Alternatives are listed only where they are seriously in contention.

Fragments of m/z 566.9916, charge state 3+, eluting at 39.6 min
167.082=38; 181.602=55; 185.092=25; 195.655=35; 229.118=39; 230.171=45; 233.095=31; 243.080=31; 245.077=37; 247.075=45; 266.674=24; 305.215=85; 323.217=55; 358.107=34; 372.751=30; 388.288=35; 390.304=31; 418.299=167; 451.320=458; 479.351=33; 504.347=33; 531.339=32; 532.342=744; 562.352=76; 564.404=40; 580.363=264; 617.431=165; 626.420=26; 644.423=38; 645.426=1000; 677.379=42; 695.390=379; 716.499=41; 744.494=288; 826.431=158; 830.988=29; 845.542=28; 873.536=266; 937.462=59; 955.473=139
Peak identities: 645.426 -> b3, 532.342 -> b2, 451.320 -> y1, 695.390 -> y3, 744.494 -> b4, 873.536 -> b5, 580.363 -> y2, 418.299 -> b1, 617.431 -> a3, 826.431 -> y4, 955.473 -> y5, 305.215 -> cleaved tag, 562.352 -> y2-H2O, 937.462 -> y5-H2O, 247.075 -> MD internal, 677.379 -> y3-H2O, 716.499 -> a4, 229.118 -> VE internal, 245.077 -> DE internal, 504.347 -> a2, 390.304 -> a1, 845.542 -> a5
Top hit: (+304.21)-INLVEMDEK(+304.21)
How sure: 0.99
PTMs: a TMTpro tag on the N-terminus and a TMTpro tag on K9
Monoisotopic mass: 1697.9519 Da
Share of listed intensity explained: 88%
Cleavages seen: 8 of 8
Order not fixed by the main ion series: none

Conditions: Source organism: Mus musculus. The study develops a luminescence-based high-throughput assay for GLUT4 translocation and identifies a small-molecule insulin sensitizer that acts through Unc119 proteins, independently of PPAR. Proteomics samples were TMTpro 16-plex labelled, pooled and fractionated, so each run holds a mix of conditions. Recorded for this sample: multiplex: pooled TMTpro-16plex channels of mixed experimental conditions. Enzyme: trypsin. Spectra were acquired by HCD fragmentation; the instrument was Orbitrap Eclipse.